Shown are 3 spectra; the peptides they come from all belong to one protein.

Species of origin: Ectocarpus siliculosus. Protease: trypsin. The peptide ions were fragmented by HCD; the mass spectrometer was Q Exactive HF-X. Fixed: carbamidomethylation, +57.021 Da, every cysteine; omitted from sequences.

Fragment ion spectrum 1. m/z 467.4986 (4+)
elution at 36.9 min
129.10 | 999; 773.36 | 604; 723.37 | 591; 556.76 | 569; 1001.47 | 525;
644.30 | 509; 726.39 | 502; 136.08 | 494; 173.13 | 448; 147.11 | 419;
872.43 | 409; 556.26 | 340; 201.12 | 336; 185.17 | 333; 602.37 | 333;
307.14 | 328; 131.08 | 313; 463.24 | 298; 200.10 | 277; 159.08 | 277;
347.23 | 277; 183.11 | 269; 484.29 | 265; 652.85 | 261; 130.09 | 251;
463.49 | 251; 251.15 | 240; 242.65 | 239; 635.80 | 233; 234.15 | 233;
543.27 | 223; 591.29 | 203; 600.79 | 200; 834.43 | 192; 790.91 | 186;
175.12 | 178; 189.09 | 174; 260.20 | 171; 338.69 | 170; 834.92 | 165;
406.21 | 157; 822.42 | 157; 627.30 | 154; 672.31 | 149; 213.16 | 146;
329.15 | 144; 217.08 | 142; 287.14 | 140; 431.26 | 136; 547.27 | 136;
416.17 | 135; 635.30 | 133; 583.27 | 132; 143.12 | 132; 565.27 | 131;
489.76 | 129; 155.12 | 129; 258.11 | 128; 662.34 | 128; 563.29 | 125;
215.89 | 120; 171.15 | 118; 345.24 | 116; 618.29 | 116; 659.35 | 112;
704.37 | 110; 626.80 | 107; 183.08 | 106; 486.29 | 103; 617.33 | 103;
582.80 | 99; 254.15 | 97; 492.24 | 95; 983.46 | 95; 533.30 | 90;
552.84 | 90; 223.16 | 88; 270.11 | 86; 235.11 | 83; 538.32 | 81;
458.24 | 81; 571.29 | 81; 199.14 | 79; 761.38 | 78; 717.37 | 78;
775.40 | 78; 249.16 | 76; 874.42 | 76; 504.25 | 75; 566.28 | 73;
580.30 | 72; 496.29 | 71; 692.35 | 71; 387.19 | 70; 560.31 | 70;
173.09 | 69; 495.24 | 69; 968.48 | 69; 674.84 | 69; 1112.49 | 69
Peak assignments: y1+ +K 147.11; y2+ +S 234.15; y3+ +L 347.23; y4+ +H 484.29; y4++ 242.65; y10++ 617.33; y11++ +A 652.85; y12++ +F 726.39; y13++ +E 790.91; y15+++ +AS 580.30; b5+ 563.29; b11++ 635.80; b12++ +I 692.35; y1-H2O+ 129.10; y1-NH3+ 130.09; b2-NH3+ 183.11; b9-NH3++ 495.24; b11-H2O++ 626.80; b11-NH3++ 627.30; precursor-NH3++++ 463.24; immonium Y 136.08; precursor-NH3++++ 13C 463.49
Matches:
- KASEFATRDYTIHLSK [0.99]
Probably co-isolated: ISAQEVTEHVCK [z=3] - b2+ 201.12; y2+ 307.14; y3+ 406.21; y4+ 543.27; y5+ 672.31; y6+ 773.36; y7+ 872.43; y8+ 1001.47

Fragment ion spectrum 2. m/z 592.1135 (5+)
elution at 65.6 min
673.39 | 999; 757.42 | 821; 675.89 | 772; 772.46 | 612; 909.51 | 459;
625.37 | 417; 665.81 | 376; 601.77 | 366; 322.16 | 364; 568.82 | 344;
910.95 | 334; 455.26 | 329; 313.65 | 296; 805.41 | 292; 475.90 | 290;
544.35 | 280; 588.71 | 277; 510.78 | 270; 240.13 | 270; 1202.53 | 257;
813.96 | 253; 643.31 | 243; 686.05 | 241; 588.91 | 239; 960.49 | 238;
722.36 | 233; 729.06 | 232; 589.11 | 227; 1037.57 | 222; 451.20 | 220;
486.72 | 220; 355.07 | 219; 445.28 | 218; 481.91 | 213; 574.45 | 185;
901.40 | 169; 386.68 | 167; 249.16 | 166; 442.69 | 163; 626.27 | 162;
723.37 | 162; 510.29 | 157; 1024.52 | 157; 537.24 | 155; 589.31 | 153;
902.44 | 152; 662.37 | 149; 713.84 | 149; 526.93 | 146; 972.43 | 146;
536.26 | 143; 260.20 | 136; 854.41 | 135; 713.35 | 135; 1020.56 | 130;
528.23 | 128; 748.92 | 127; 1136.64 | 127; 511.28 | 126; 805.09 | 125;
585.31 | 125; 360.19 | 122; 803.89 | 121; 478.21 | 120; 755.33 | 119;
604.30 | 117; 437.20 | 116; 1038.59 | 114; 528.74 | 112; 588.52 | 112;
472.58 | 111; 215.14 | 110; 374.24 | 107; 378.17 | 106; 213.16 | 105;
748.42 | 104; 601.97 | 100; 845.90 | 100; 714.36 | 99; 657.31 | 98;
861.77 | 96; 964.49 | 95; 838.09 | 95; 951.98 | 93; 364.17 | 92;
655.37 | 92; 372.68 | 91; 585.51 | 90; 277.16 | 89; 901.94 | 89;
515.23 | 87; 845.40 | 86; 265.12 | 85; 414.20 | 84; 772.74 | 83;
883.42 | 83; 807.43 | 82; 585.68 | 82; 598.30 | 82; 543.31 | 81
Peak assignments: y2+ +IK 260.20; y3+ +N 374.24; y4+ +A 445.28; y5+ +V 544.35; y6+ +E 673.39; y7+ +V 772.46; y8+ +H 909.51; y8++ 455.26; y9+ +Q 1037.57; y10+ +V 1136.64; y10++ 568.82; y11++ +L 625.37; y12++ +T 675.89; y13++ +Y 757.42; y14++ +L 813.96; y15+++ +K 585.68; y17+++ +TE 662.37; y18+++ +A 686.05; y19+++ +E 729.06; b5+ 643.31; b5++ 322.16; b6++ +E 386.68; b7+ +E 901.40; b7++ 451.20; b8+ +A 972.43; b8++ 486.72; b10+ +TE 1202.53; b10++ 601.77; b11++ +K 665.81; b12++ +L 722.36; b12+++ 481.91; b13++ +Y 803.89; b13+++ 536.26; b14++ +T 854.41; b15++ +L 910.95; b16++ +V 960.49; b17++ +Q 1024.52; b21+++ 838.09; b22+++ +A 861.77; y6-H2O+ 655.37; y9-NH3+ 1020.56; y9-NH3++ 510.78; y13-H2O++ 748.42; b5-NH3++ 313.65; b6-NH3+ 755.33; b6-NH3++ 378.17; b7-NH3++ 442.69; b8-NH3++ 478.21; b11-NH3++ 657.31; b12-H2O++ 713.35; b12-NH3++ 713.84; b14-H2O++ 845.40; b14-NH3++ 845.90; b15-H2O++ 901.94; b15-NH3++ 902.44; b16-NH3++ 951.98; precursor-H2O^5 588.52; precursor-NH3^5 588.71; int LV 213.16; int TL 215.14; int LY-CO 249.16; int YT 265.12; int LY 277.16; int EVAN 414.20; precursor-NH3^5 13C 588.91; precursor-NH3^5 13C2 589.11; precursor-NH3^5 13C3 589.31; y13-H2O++ 13C 748.92
Matches:
- KRNEDEEATEKLYTLVQHVEVANIK [0.99]

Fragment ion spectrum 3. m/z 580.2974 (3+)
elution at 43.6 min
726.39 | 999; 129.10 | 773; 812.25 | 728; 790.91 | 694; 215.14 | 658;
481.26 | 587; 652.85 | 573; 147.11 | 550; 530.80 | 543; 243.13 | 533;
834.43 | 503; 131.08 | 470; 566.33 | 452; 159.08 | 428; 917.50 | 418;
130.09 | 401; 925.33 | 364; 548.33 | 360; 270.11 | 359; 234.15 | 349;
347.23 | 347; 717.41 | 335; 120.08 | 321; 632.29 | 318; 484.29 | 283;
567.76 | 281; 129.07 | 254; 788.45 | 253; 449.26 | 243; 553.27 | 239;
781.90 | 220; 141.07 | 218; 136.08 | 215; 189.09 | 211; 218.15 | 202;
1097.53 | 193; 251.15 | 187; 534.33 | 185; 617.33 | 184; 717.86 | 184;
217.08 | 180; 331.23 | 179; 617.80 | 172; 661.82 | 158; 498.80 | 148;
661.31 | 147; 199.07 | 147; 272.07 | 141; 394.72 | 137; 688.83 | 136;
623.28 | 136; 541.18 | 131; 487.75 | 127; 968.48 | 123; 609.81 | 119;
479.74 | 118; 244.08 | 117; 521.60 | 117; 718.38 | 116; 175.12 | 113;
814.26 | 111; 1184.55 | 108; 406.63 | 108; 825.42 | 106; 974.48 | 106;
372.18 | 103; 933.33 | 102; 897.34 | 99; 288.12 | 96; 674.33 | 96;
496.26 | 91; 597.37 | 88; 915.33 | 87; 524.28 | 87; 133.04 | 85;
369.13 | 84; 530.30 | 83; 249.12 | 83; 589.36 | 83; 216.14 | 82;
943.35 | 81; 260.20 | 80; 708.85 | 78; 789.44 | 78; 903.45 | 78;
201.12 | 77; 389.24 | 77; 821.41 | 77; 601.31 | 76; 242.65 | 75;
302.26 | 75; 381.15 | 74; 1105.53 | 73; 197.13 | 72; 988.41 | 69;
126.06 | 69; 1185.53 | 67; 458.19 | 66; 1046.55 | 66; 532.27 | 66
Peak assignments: y1+ +K 147.11; y2+ +S 234.15; y3+ +L 347.23; y4+ +H 484.29; y4++ 242.65; y5+ +I 597.37; y10++ 617.33; y11++ +A 652.85; y12++ +F 726.39; y13++ +E 790.91; y14++ +S 834.43; b2+ +AS 159.08; b3+ +E 288.12; y1-H2O+ 129.10; y1-NH3+ 130.09; y13-H2O++ 781.90; y14-H2O++ 825.42; b2-H2O+ 141.07; b3-H2O+ 270.11; a2+ 131.08; immonium F 120.08; immonium Y 136.08
Matches:
- ASEFATRDYTIHLSK [0.99]
Probably co-isolated: LEEAGATVELK [z=2] - b2+ 243.13; y2+ 260.20; b3+ 372.18; y3+ 389.24; y5+ 589.36; y8+ 788.45; y9+ 917.50

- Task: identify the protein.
  60S ribosomal protein L31 (Esi_0141_0063, D8LF70).

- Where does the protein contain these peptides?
  KASEFATRDYTIHLSK (6-21), ASEFATRDYTIHLSK (7-21), KRNEDEEATEKLYTLVQHVEVANIK (81-105).

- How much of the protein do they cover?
  Coverage: 41 of 115 residues, 36%.